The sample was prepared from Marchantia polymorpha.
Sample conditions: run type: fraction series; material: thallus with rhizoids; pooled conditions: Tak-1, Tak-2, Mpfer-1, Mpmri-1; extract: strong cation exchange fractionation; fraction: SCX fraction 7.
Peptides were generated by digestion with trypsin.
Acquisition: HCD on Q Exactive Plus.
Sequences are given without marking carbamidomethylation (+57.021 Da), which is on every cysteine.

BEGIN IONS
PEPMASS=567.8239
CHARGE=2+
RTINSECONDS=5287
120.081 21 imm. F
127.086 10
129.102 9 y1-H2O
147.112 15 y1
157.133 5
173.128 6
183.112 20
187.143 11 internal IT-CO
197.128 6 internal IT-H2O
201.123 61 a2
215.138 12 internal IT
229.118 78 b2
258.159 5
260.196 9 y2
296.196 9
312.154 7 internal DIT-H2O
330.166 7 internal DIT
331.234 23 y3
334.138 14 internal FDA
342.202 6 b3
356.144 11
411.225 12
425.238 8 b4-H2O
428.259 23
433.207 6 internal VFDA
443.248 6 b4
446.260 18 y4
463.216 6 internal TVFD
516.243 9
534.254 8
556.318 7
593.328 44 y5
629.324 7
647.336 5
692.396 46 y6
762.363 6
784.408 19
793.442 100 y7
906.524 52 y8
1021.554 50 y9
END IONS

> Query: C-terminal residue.
K, that is, lysine.

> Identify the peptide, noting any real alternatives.
1) IDITVFDALK (prob. 99%)

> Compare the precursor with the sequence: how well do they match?
The m/z should be 567.8239 in theory, so the error is 0.0 ppm.

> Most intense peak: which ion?
That peak, m/z 793.442, is y7: the last 7 residues (TVFDALK), charge 1+.